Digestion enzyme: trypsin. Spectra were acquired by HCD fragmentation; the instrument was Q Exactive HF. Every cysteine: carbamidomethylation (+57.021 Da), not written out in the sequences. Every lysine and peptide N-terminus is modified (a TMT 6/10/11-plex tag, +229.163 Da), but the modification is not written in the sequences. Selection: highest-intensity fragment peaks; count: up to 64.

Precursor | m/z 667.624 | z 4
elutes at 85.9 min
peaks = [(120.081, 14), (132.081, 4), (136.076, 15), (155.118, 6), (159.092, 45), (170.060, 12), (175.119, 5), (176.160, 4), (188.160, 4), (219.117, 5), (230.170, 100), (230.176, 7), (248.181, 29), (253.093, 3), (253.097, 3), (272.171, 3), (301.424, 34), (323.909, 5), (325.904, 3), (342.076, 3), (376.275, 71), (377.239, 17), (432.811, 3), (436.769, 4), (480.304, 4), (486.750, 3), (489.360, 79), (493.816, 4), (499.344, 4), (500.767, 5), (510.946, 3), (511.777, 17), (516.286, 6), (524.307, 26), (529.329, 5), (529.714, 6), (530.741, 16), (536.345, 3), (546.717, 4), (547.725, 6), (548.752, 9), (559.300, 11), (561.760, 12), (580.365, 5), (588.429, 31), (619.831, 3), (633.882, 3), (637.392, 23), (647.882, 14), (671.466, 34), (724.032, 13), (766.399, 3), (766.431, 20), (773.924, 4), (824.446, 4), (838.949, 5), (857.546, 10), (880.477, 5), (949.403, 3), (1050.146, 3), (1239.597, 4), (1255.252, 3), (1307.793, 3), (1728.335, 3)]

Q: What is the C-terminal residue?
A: It is lysine (K).

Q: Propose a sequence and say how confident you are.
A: {"FFLENGKHDEAWM(ox)VLK": "99%"}

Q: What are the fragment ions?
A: 376.275: y1 | 489.360: y2 | 588.429: y3 | 377.239: b1 | 524.307: b2 | 637.392: b3 | 766.431: b4 | 880.477: b5 | 647.882: b7++ | 773.924: b9++ | 516.286: b9+++ | 559.300: b10+++ | 671.466: y4-CH4SO | 857.546: y5-CH4SO | 253.093: internal-HD | 529.329: internal-NGK | 120.081: immonium F | 159.092: immonium W | 230.170: whole tag

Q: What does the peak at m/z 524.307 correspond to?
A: m/z 524.307: b2, the first 2 residues (FF), charge 1+.

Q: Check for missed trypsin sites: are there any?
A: 1 skipped, after K7.